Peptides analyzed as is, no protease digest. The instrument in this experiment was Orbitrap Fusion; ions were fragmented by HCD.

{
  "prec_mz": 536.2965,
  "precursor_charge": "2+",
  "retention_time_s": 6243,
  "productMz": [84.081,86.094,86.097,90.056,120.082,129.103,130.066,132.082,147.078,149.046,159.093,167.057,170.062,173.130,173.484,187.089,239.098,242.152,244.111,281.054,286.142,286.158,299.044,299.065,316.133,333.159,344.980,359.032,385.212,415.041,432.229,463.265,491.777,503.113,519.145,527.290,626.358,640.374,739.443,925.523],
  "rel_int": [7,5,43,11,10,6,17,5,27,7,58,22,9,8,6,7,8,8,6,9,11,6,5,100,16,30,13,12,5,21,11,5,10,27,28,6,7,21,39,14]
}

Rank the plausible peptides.
IQLDGLVWGA
Chance of being right: 99%

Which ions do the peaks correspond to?
90.056 [y1]; 147.078 [y2]; 333.159 [y3]; 432.229 [y4]; 242.152 [b2]; 527.290 [b5]; 640.374 [b6]; 739.443 [b7]; 925.523 [b8]; 244.111 [int WG]; 286.142 [int LDG]; 286.158 [int VW]; 385.212 [int DGLV]; 86.097 [imm. L/I]; 159.093 [imm. W]

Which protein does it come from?
Elongation factor 1-delta (EEF1D, P29692), residues 221 to 230.

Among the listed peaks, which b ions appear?
b2, b5, b6, b7 and b8.

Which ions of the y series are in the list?
y1, y2, y3 and y4.